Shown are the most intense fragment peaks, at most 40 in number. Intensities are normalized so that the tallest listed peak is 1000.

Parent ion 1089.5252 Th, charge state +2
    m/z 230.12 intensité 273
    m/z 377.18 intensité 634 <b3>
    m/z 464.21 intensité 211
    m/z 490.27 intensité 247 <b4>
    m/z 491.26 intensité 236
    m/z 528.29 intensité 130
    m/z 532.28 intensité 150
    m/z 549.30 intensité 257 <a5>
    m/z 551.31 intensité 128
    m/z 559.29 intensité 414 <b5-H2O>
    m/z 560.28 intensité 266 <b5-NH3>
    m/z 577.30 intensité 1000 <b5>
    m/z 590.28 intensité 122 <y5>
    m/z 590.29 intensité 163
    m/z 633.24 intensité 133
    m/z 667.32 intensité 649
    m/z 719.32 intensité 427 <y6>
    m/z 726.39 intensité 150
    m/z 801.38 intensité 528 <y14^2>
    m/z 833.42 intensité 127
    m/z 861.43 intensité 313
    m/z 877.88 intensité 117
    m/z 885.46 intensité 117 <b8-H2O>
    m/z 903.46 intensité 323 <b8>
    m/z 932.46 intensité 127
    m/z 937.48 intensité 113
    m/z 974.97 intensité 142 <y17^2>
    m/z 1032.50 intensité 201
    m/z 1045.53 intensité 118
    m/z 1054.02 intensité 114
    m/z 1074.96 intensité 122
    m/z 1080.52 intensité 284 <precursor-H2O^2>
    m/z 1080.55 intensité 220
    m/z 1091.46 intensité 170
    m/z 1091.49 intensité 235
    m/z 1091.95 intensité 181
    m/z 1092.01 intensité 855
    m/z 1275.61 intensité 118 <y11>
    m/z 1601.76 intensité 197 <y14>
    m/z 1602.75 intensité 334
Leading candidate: TQFLSPTQNESLLEENAEK
Reliability: probable
Bond coverage: 7 of 18
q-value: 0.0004
Species: Homo sapiens
Observed mass: 2177.036 Da

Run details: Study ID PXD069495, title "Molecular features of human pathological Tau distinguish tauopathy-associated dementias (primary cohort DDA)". This sample is of Homo sapiens origin. Sample conditions: material: cerebral cortex; clinical group: chronic traumatic encephalopathy; extract: sarkosyl-insoluble fraction. Proteolytic enzyme: trypsin. Instrument for these spectra: timsTOF Pro.